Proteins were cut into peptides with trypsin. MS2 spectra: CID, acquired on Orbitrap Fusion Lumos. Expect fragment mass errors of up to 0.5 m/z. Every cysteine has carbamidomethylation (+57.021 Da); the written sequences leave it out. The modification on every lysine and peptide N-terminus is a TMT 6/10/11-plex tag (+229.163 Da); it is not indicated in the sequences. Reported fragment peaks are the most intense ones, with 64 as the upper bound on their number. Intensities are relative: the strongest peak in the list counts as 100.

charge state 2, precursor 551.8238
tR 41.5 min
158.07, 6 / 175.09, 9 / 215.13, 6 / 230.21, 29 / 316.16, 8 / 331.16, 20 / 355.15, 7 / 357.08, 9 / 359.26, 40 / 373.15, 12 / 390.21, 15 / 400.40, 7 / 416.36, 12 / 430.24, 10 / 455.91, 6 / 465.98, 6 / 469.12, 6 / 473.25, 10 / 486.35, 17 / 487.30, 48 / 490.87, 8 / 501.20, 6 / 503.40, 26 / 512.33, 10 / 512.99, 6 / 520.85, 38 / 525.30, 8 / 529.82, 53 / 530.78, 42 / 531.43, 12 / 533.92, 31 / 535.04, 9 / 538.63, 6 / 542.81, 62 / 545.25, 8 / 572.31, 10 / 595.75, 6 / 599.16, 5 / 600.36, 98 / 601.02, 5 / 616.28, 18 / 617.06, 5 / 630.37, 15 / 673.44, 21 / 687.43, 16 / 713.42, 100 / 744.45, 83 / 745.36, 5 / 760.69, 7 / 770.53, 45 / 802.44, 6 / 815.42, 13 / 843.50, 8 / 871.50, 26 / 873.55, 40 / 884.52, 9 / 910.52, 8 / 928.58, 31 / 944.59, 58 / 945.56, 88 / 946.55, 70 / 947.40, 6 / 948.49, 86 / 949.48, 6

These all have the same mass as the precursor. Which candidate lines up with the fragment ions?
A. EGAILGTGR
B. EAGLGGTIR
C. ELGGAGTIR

The answer is EGAILGTGR, option A. Totals of matched b and y ions: 15 for A, 12 for B and 7 for C.

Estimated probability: 99%
Explained peaks: b5 at 713.42, b4 at 600.36, y8 at 744.45, precursor-18^2 at 542.81, b3 at 487.30, b6 at 770.53, b1 at 359.26, b8 at 928.58, y5 at 503.40, b7 at 871.50, a1 at 331.16, y6 at 616.28, y5-17 at 486.35, y7 at 687.43, y4 at 390.21, y4-17 at 373.15, b2 at 416.36, y1 at 175.09, a7 at 843.50, b8-18 at 910.52, y3-17 at 316.16, y1-17 at 158.07, y2-17 at 215.13, y8+i at 745.36